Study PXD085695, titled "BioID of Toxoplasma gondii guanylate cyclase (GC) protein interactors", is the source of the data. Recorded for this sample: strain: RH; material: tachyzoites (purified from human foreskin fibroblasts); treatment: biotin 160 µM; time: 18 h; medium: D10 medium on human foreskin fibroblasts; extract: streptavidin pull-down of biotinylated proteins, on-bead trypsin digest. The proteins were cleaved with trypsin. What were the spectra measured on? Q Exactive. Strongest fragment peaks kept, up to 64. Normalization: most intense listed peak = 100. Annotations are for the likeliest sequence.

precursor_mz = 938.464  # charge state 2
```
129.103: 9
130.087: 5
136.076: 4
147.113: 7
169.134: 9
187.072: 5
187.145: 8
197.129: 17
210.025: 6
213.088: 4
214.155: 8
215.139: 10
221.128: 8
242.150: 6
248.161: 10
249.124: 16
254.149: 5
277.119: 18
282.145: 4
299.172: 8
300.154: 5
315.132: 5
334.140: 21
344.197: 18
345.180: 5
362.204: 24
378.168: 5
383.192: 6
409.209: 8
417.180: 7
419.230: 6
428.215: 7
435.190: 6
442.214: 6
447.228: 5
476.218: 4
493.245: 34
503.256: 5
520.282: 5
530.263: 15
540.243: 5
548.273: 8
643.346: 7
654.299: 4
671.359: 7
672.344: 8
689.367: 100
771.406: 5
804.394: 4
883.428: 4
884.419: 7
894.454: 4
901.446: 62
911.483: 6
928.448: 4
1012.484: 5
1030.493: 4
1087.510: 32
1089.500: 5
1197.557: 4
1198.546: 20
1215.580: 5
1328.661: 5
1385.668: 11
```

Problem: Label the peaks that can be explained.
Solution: 147.113 (y1 +K) | 248.161 (y2 +T) | 493.245 (y4 +MN) | 689.367 (y6 +PV) | 804.394 (y7 +D) | 901.446 (y8 +P) | 1030.493 (y9 +E) | 1087.510 (y10 +G) | 1215.580 (y11 +Q) | 1328.661 (y12 +L) | 1385.668 (y13 +G) | 215.139 (b2 +LT) | 362.204 (b3 +F) | 548.273 (b5 +EG) | 129.103 (y1-H2O) | 130.087 (y1-NH3) | 345.180 (y3-NH3) | 476.218 (y4-NH3) | 671.359 (y6-H2O) | 672.344 (y6-NH3) | 883.428 (y8-H2O) | 884.419 (y8-NH3) | 1012.484 (y9-H2O) | 1197.557 (y11-H2O) | 1198.546 (y11-NH3) | 197.129 (b2-H2O) | 344.197 (b3-H2O) | 530.263 (b5-H2O) | 643.346 (b6-H2O) | 771.406 (b7-H2O) | 187.145 (a2) | 520.282 (a5) | 187.072 (int(EG)) | 213.088 (int(PD)) | 214.155 (int(LQ-CO)) | 221.128 (int(TF-CO)) | 242.150 (int(LQ)) | 249.124 (int(TF)) | 277.119 (int(FE)) | 282.145 (int(EGL-H2O)) | 299.172 (int(GLQ)) | 300.154 (int(EGL)) | 315.132 (int(QGE)) | 334.140 (int(FEG)) | 378.168 (int(TFE)) | 409.209 (int(PDPV)) | 428.215 (int(EGLQ)) | 435.190 (int(TFEG)) | 442.214 (int(PVMN)) | 447.228 (int(FEGL))

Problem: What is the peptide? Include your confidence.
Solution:
- LTFEGLQGEPDPVMNTK (prob. 0.99)